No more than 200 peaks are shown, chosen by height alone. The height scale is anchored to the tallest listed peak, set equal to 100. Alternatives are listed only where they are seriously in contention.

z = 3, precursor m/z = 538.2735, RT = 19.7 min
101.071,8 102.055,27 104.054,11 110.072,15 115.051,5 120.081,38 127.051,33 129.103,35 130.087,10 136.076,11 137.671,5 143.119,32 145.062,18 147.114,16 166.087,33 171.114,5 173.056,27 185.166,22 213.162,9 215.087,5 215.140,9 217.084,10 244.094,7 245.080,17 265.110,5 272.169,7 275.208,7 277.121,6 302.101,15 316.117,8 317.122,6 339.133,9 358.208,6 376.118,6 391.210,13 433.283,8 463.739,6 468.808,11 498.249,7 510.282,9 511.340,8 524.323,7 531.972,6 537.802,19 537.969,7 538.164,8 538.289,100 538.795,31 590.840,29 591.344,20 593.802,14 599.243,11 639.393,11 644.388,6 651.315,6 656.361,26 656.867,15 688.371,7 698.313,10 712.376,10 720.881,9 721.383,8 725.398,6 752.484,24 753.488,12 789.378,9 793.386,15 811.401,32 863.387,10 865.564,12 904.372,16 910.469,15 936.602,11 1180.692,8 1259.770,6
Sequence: GDEMDEAIIQHVKK
Confidence: secure, 99%
Calculated mass: 1611.7927 Da
Precursor mass error: +3.7 ppm
Intensity explained: 40%
Residues whose order the peaks leave open: G1-D2, D5-E6, H11-V12
Labelled peaks: 147.114 -> y1, 275.208 -> y2, 511.340 -> y4, 639.393 -> y5, 752.484 -> y6, 865.564 -> y7, 433.283 -> y7^2, 936.602 -> y8, 468.808 -> y8^2, 1180.692 -> y10, 590.840 -> y10^2, 656.361 -> y11^2, 720.881 -> y12^2, 173.056 -> b2, 302.101 -> b3, 129.103 -> y1-H2O, 130.087 -> y1-NH3, 524.323 -> y9-H2O^2, 712.376 -> y12-NH3^2, 145.062 -> a2, 316.117 -> DEA internal, 376.118 -> DEM internal, 101.071 -> immonium Q, 102.055 -> immonium E, 104.054 -> immonium M, 110.072 -> immonium H, 591.344 -> y10^2+i, 656.867 -> y11^2+i, 721.383 -> y12^2+i, 753.488 -> y6+i

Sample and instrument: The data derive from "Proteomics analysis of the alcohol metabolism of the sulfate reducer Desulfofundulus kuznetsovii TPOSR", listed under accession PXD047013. The specimen is from Desulfofundulus sp. TPOSR. Conditions of this sample: strain: TPOSR (DSM 110707); genome: GCF_011393055.1; material: cells; time: mid-exponential phase. The enzyme used for digestion was trypsin. How were the spectra acquired? On Orbitrap Exploris 480, using HCD.